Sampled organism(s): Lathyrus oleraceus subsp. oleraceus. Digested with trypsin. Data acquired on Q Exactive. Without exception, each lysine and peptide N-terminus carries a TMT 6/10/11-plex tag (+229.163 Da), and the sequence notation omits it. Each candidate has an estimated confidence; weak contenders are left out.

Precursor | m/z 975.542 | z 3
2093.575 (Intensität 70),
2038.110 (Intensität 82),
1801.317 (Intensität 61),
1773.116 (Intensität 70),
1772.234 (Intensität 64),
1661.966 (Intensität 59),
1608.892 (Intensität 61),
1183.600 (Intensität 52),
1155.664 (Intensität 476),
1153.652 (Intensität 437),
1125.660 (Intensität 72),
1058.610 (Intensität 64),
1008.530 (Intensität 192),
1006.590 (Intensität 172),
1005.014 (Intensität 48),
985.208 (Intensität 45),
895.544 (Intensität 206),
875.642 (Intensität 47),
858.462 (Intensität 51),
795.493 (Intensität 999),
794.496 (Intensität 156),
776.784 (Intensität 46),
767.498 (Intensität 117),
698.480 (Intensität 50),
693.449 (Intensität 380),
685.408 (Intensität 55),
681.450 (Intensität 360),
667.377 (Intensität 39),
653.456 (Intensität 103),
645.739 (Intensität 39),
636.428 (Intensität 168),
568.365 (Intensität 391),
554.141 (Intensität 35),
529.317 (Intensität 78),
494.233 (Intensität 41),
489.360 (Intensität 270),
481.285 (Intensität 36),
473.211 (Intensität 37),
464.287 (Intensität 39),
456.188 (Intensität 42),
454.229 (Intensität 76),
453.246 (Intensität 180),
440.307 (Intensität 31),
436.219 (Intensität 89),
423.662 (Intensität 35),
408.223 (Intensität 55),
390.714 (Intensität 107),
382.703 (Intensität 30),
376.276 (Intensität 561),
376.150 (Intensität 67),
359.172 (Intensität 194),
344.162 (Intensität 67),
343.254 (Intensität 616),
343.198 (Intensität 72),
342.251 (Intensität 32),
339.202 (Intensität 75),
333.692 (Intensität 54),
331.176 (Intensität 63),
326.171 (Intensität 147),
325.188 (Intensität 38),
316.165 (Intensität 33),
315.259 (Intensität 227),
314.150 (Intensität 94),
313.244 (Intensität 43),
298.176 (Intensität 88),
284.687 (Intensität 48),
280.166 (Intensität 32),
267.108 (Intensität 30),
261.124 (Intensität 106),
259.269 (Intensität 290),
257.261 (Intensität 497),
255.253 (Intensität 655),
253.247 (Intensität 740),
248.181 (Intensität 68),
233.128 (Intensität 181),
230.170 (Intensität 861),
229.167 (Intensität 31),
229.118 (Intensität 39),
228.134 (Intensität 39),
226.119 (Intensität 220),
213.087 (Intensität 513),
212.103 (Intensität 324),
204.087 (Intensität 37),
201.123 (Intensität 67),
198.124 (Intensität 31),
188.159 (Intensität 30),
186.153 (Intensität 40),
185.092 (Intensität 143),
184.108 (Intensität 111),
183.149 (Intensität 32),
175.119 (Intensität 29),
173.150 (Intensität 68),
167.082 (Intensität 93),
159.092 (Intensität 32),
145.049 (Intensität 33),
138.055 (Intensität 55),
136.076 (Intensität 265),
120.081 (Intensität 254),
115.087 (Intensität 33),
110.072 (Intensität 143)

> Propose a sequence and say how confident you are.
- IPQLNPNFYPDIQPYTTGFLK	99%

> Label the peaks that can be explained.
b5+ = 795.493, cleaved tag = 230.170, b1+ = 343.254, y1+ = 376.276, PD internal = 213.087, y8+ = 1155.664, b8+ = 1153.652, b3+ = 568.365, y4+ = 693.449, b4+ = 681.450, NP internal = 212.103, y2+ = 489.360, imm(Y) = 136.076, imm(F) = 120.081, a1+ = 315.259, PQ internal = 226.119, y6+ = 895.544, PNF internal = 359.172, YP-CO internal = 233.128, PQLN internal = 453.246, b7+ = 1006.590, y3+ = 636.428, y5+ = 794.496, PDI internal = 326.171, PD-CO internal = 185.092, a5+ = 767.498, NP-CO internal = 184.108, YP internal = 261.124, a4+ = 653.456, PDIQ internal = 454.229, PQL internal = 339.202, a8+ = 1125.660, YPD internal = 376.150, DI-CO internal = 201.123, y7+ = 1058.610, y12+ = 1608.892, DI internal = 229.118, LN internal = 228.134, LNP internal = 325.188, NPNF internal = 473.211, PQ-CO internal = 198.124, b2+ = 440.307

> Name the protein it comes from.
Proline iminopeptidase (KIW84_015630, A0A9D5H0P7, Pisum sativum), residues 71 to 91.

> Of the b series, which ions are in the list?
b1, b2, b3, b4, b5, b7 and b8.